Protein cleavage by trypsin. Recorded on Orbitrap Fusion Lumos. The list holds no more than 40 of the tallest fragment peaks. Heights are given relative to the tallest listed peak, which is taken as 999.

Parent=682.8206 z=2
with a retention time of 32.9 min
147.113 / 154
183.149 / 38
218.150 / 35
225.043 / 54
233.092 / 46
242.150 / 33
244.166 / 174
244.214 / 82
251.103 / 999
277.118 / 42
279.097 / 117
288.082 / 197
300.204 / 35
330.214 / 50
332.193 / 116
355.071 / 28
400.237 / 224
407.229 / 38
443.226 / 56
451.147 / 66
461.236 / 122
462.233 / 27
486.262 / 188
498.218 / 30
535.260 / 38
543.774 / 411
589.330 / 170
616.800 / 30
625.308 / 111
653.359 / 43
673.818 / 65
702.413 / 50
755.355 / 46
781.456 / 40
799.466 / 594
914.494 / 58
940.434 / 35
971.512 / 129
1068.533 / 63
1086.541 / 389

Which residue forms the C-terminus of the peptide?
K, that is, lysine.

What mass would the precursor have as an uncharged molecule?
1363.627 Da [(m/z − 1.00728) × 2].

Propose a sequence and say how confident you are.
  DYN[+0.9840]GDPIKEGGAK, probability 99%

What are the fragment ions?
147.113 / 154 y1
183.149 / 38 ?
218.150 / 35 y2
225.043 / 54 ?
233.092 / 46 ?
242.150 / 33 ?
244.166 / 174 ?
244.214 / 82 ?
251.103 / 999 a2
277.118 / 42 ?
279.097 / 117 b2
288.082 / 197 internal-N[+0.9840]GD
300.204 / 35 ?
330.214 / 50 ?
332.193 / 116 y4
355.071 / 28 ?
400.237 / 224 y8²⁺
407.229 / 38 ?
443.226 / 56 y5-H2O
451.147 / 66 b4
461.236 / 122 y5
462.233 / 27 ?
486.262 / 188 y10²⁺
498.218 / 30 ?
535.260 / 38 y11-NH3²⁺
543.774 / 411 y11²⁺
589.330 / 170 y6
616.800 / 30 ?
625.308 / 111 y12²⁺
653.359 / 43 ?
673.818 / 65 precursor-H2O²⁺
702.413 / 50 y7
755.355 / 46 ?
781.456 / 40 y8-H2O
799.466 / 594 y8
914.494 / 58 y9
940.434 / 35 ?
971.512 / 129 y10
1068.533 / 63 y11-H2O
1086.541 / 389 y11